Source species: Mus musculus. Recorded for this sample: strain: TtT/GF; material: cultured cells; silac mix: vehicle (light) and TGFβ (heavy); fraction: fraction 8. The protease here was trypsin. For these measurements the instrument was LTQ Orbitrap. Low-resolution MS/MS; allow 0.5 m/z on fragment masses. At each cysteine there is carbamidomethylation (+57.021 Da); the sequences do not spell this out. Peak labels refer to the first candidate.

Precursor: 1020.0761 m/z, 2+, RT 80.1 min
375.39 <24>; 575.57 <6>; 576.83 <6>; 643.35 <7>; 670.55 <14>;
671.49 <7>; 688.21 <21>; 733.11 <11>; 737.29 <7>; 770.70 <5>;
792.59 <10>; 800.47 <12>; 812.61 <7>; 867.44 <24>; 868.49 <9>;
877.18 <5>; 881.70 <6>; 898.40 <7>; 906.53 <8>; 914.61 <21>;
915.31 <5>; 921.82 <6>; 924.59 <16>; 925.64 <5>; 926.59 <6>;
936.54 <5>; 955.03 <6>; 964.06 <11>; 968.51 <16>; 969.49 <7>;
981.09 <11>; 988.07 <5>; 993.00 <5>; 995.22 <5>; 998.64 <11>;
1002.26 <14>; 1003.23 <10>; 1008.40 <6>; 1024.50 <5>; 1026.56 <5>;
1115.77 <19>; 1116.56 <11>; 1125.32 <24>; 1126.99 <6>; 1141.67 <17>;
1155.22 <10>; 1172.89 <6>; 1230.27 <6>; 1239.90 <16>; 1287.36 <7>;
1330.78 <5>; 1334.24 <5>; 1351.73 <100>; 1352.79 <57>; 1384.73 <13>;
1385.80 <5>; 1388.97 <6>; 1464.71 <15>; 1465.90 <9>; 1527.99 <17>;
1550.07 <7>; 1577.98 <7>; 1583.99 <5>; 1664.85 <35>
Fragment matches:
mz,ion
375.39,y3 +PPR(+6)
800.47,y7
914.61,y8 +N
1141.67,y10 +QV
1351.73,y12 +PI
1464.71,y13 +L
733.11,y13^2
1577.98,y14 +I
575.57,b5
688.21,b6 +L
898.40,b8 +PI
1026.56,b9 +Q
1239.90,b11 +VN
1550.07,b14 +PVN
1664.85,b15 +D
670.55,b6-H2O
881.70,b8-NH3
998.64,a9
1352.79,y12 13C
1465.90,y13 13C
Possible sequences:
1. GQIYILPIQVNPVNDPPR(+6) (confidence 99%)
Modified residues: a heavy SILAC label on R18
Chemical formula: C87[13C]6H149N25O26
Calculated mass: 2038.1307 Da
Cleavages seen: 9 of 17
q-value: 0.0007
From protein: Chondroitin sulfate proteoglycan 4 (Cspg4, Q8VHY0)
Taxon: Mus musculus
Residues whose order the peaks leave open: G1-Y4, P7-I8, P12-N14, P16-R18